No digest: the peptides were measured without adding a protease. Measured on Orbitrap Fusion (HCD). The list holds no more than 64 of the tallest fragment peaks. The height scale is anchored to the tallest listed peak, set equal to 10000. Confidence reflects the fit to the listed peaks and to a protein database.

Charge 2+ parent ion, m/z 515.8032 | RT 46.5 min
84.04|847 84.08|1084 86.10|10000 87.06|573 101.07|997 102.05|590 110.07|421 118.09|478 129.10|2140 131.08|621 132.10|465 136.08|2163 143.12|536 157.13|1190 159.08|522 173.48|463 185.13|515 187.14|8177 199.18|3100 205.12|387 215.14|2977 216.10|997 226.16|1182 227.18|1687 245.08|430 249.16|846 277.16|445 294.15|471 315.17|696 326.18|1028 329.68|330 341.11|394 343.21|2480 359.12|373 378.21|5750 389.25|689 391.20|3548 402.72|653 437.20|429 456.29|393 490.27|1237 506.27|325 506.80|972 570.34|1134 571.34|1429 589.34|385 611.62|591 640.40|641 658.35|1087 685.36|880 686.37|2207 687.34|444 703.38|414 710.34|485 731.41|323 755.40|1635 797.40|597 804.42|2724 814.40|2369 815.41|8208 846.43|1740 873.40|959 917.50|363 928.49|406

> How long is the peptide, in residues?
9 amino acid residues.

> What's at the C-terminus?
Methionine, i.e. M.

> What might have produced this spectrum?
  ILTNVVPKM(+15.99) (0.99)

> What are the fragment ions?
* 84.08 = immonium K-NH3
* 86.10 = immonium L/I
* 87.06 = immonium N
* 102.05 = y(1)-CH4SO
* 199.18 = a(2)
* 227.18 = b(2)
* 294.15 = y(2)
* 315.17 = int(TNV)
* 391.20 = y(3)
* 402.72 = y(7)++
* 490.27 = y(4)
* 506.80 = p-H2O++
* 589.34 = y(5)
* 640.40 = b(6)
* 703.38 = y(6)
Further peaks fit a co-eluting peptide: TLEDNIPRA/2 at m/z 514.77, with b(2) 215.14, y(3) 343.21, y(4) 456.29, y(5) 570.34, y(6) 685.36, y(7) 814.40